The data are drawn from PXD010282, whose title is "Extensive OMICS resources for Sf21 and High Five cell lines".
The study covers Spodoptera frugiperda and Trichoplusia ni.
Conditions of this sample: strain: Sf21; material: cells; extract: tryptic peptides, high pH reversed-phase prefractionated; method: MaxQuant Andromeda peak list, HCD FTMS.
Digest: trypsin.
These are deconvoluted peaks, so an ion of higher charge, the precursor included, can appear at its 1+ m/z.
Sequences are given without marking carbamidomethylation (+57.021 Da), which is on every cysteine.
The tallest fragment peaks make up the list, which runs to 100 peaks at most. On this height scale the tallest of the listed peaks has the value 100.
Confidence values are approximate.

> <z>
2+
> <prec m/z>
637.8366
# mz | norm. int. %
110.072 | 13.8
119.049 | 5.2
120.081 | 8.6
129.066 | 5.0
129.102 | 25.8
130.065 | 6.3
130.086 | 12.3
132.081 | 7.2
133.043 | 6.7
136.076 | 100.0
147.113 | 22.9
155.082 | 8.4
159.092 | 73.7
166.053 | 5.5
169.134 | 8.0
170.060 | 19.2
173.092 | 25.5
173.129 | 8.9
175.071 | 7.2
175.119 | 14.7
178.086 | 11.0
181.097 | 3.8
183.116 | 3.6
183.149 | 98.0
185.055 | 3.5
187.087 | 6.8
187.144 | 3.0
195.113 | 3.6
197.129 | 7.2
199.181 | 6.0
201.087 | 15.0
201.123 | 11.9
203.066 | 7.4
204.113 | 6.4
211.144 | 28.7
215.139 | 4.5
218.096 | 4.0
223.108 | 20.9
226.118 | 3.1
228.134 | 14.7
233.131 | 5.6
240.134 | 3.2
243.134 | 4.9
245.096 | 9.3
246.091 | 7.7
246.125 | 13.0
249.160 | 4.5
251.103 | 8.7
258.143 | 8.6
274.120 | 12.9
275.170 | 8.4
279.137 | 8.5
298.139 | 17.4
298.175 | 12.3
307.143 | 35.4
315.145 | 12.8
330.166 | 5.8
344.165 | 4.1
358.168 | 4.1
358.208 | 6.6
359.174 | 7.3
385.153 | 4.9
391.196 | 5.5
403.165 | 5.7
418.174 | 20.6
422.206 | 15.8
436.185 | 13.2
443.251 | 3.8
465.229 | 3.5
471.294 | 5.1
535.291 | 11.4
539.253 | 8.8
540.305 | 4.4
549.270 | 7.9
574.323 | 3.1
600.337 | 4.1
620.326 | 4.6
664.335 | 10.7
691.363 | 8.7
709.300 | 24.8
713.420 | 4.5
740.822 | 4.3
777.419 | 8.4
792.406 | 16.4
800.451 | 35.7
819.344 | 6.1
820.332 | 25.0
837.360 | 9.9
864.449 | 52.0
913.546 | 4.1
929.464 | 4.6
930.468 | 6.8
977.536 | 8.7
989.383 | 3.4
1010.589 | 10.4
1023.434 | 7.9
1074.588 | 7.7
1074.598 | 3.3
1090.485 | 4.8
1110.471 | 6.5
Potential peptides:
1. AEPISLEIM[Oxidation]QK	0.99
PTMs: oxidation on M9
Elemental formula: C55H95N13O19S
Bonds covered: 9 of 10
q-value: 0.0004
From protein: Large ribosomal subunit protein uL16m (LOC118266901, A0A2H1WHI6)
Protein's organism: Spodoptera frugiperda
Peak labels:
129.102	y_1-H2O
130.086	y_1-NH3
147.113	y_1
173.092	a_2
201.087	b_2
258.143	y_2-NH3
275.170	y_2
298.139	b_3
358.208	y_3-CH4SO
422.206	y_3
471.294	y_4-CH4SO
535.291	y_4
600.337	y_5-CH4SO
664.335	y_5
713.420	y_6-CH4SO
777.419	y_6
800.451	y_7-CH4SO
864.449	y_7
977.536	y_8
1010.589	y_9-CH4SO
1074.588	y_9